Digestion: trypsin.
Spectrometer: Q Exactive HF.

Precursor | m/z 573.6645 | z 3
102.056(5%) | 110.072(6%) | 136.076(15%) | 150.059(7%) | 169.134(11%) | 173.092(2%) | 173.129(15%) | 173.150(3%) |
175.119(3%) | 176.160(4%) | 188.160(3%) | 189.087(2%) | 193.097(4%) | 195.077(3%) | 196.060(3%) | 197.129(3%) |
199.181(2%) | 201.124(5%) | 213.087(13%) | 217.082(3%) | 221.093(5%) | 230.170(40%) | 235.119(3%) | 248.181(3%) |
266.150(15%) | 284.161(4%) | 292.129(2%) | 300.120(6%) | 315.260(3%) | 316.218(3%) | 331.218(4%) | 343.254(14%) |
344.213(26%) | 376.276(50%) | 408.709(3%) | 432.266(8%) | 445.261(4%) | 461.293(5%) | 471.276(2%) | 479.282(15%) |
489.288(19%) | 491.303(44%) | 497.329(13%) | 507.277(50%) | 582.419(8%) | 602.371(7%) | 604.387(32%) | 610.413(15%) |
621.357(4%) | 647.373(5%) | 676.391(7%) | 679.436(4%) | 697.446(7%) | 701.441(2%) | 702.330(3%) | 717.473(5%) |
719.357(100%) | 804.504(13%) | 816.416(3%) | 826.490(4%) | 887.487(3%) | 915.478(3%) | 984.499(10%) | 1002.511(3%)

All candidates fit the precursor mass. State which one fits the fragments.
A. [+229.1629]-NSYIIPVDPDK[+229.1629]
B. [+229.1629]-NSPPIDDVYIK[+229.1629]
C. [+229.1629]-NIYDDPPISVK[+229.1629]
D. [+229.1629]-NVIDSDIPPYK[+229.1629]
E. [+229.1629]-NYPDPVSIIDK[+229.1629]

Chosen: E ([+229.1629]-NYPDPVSIIDK[+229.1629]). The number of matched b and y ions is 3 for A, 2 for B, 2 for C, 2 for D and 11 for E.

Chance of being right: 99%
Peak assignments:
| m/z | ion |
|---|---|
| 376.276 | y1 |
| 491.303 | y2 |
| 604.387 | y3 |
| 717.473 | y4 |
| 804.504 | y5 |
| 344.213 | b1 |
| 507.277 | b2 |
| 719.357 | b4 |
| 816.416 | b5 |
| 915.478 | b6 |
| 1002.511 | b7 |
| 702.330 | b4-NH3 |
| 984.499 | b7-H2O |
| 316.218 | a1 |
| 479.282 | a2 |
| 887.487 | a6 |
| 169.134 | int(PV-CO) |
| 173.129 | int(SI-CO) |
| 197.129 | int(PV) |
| 201.124 | int(SI) |
| 213.087 | int(PD) |
| 266.150 | int(PVS-H2O) |
| 284.161 | int(PVS) |
| 136.076 | immonium Y |
| 230.170 | cleaved tag |